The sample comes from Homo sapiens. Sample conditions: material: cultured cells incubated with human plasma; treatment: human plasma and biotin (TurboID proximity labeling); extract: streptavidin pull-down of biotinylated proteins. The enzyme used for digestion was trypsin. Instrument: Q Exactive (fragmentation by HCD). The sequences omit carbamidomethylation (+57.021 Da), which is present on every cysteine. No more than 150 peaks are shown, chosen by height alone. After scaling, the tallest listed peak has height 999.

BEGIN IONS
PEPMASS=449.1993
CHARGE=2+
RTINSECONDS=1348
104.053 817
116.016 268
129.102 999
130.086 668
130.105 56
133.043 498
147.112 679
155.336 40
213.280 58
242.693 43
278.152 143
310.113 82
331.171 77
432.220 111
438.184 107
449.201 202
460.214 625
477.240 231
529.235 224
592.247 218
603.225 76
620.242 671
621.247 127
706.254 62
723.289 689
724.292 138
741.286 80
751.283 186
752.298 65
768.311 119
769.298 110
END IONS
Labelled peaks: 104.053 imm. M, 129.102 y(1)-H2O, 130.086 y(1)-NH3, 130.105 y(1)-H2O 13C, 133.043 imm. C(cam), 147.112 y(1), 278.152 y(2), 331.171 b(3), 432.220 a(4), 438.184 y(3), 460.214 b(4), 592.247 a(5), 620.242 b(5), 621.247 b(5) 13C, 723.289 a(6), 724.292 a(6) 13C, 741.286 y(6), 751.283 b(6)
Best hit: RSSECMK (almost certain, 99%)
Modified residues: only the fixed ones; Calculated mass: 896.3844 Da; Intensity explained: 81%; Bond coverage: 5 of 6; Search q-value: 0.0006; Source protein: Neutral alpha-glucosidase AB (GANAB, Q14697); Position in protein: 818-824; Stretches of unproven order: none